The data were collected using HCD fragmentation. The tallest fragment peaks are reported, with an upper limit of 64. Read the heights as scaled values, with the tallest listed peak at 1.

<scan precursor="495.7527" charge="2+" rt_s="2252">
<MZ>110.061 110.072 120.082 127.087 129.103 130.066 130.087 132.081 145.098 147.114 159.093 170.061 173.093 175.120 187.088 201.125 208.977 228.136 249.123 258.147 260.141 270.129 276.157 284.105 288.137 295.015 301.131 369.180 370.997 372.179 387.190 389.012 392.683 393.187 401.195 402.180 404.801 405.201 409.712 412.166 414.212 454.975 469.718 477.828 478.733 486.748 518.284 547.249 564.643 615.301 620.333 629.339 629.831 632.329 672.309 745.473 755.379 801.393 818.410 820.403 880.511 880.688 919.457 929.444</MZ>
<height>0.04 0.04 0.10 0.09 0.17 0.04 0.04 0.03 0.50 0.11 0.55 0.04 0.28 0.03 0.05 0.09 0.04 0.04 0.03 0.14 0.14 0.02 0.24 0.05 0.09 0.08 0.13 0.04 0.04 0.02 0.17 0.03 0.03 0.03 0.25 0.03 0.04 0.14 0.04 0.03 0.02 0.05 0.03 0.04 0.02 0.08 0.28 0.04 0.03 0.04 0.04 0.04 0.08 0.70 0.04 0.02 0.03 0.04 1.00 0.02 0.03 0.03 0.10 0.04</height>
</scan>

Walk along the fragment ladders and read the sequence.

The neutral mass is 989.491 Da for the 2+ precursor at m/z 495.7527.

Here is the y series, read from the C-terminus and starting from water plus a proton (19.018):
y1 147.114: +128.096 = K
y2 276.157: +129.043 = E
y3 405.201: +129.044 = E
y4 518.284: +113.083 = L/I
y5 632.329: +114.045 = N
y6 818.410: +186.081 = W
y7 919.457: +101.047 = T
Mass difference, last y ion to MH+: 71.04 = A

Answer: the peptide is ATWNLEEK, with calculated mass 989.482 Da. The masses do not tell L from I, so that choice is not read from the ladders.

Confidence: high
Peak labels:
m/z 129.10: y1-H2O
m/z 130.09: y1-NH3
m/z 145.10: a2
m/z 147.11: y1
m/z 159.09: Imm-W
m/z 173.09: b2
m/z 228.14: int NL
m/z 258.15: y2-H2O
m/z 260.14: int TW-CO
m/z 276.16: y2
m/z 288.14: int TW
m/z 301.13: int WN
m/z 372.18: int LEE
m/z 387.19: y3-H2O
m/z 401.20: y6-NH3++
m/z 402.18: int TWN
m/z 405.20: y3
m/z 409.71: y6++
m/z 486.75: parent-H2O++
m/z 518.28: y4
m/z 615.30: y5-NH3
m/z 632.33: y5
m/z 818.41: y6
m/z 919.46: y7